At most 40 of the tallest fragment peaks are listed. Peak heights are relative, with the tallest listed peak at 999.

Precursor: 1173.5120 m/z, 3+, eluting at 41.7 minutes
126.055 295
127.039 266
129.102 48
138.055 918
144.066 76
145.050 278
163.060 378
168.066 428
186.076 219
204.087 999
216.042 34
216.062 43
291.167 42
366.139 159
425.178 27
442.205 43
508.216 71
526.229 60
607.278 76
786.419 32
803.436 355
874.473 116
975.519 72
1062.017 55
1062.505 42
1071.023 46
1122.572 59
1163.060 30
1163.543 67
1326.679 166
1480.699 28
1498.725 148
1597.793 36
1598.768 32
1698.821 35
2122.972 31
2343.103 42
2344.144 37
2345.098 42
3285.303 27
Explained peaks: nothing assigned
Rank 1: no confident match
Measured neutral mass: 3517.514 Da

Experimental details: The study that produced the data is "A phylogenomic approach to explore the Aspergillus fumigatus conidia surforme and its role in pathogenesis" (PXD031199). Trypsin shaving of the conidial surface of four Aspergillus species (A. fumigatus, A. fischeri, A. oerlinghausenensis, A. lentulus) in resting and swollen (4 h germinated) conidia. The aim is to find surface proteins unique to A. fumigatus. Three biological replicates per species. The sample: material: conidial surface peptides (trypsin shaving); medium: potato dextrose agar. Enzyme used for proteolysis: trypsin. Which instrument? Q Exactive HF.